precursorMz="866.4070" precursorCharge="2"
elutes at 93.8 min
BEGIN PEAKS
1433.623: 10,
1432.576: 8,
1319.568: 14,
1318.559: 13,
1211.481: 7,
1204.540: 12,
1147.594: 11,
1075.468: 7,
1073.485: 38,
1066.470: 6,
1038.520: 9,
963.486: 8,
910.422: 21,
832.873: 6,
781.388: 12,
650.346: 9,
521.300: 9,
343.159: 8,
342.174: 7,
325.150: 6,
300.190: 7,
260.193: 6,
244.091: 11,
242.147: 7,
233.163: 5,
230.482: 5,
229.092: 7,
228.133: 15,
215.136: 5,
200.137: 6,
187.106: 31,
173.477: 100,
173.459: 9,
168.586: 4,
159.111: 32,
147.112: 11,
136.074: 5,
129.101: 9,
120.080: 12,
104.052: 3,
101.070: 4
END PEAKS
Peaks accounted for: y1 +K at 147.11; y2 +L at 260.19; y4 +NF at 521.30; y5 +E at 650.35; y6 +M at 781.39; y7 +E at 910.42; y8 +Y at 1073.49; y9 +M at 1204.54; y10 +N at 1318.56; b2 +SV at 187.11; b3 +L at 300.19; b10 at 1211.48; y1-H2O at 129.10; a2 at 159.11; int(LN-CO) at 200.14; int(LN) at 228.13; int(NN) at 229.09; int(EN) at 244.09; int(LNN) at 342.17; immonium M at 104.05; immonium F at 120.08; immonium Y at 136.07; y10 M+1 at 1319.57
Sequence: SVLNNMYEMENFLK (0.99)
Modified residues: none; Elemental formula: C76H118N18O24S2; Explained intensity: 57%; Backbone bonds with an ion: 11 of 13

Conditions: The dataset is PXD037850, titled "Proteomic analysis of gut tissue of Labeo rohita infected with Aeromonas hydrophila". The sample was taken from Labeo rohita. Digest: trypsin. The fragmentation method was HCD, and the measurements were made on Orbitrap Fusion.